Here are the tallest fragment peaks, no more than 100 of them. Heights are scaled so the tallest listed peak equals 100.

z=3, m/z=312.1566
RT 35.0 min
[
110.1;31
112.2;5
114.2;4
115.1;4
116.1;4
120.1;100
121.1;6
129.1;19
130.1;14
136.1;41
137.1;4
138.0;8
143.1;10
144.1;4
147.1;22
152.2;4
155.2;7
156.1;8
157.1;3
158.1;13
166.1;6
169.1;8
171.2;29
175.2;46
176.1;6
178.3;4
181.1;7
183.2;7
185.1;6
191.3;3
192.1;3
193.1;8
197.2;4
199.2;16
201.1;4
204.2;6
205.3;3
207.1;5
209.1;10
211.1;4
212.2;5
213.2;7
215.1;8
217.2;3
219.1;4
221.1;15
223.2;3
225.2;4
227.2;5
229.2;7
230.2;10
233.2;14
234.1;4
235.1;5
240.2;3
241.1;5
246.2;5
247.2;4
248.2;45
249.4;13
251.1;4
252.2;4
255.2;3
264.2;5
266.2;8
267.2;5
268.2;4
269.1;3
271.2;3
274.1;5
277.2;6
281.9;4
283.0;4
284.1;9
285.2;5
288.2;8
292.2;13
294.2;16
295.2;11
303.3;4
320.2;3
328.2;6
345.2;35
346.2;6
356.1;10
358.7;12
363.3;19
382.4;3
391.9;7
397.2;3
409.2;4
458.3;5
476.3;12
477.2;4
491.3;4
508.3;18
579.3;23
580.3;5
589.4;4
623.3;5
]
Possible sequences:
1. AM(ox)HAYGLR | 99%
Modified residues: oxidation on M2
Precursor error: -1.2 ppm
Bonds covered: 6 of 7
Measured neutral mass: 933.448 Da
Fragment assignments:
110.1 imm. H
136.1 imm. Y
158.1 y1-NH3
175.2 y1
219.1 b2
288.2 y2
345.2 y3
356.1 b3
358.7 y6²⁺
508.3 y4
579.3 y5
580.3 y5 M+1

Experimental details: The sample originates from Salmonella phage SPN3US. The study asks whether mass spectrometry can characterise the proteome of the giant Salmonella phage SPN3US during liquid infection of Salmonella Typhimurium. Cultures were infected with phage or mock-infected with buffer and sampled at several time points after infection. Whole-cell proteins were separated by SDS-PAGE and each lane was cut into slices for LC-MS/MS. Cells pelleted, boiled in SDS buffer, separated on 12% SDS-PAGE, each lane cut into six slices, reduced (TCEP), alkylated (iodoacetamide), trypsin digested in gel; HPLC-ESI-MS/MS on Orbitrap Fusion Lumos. Experimental condition: material: cells; medium: M9CA medium with glucose. Cleavage enzyme: trypsin. Recorded on Orbitrap Fusion Lumos. Low-resolution MS/MS; allow 0.5 m/z on fragment masses.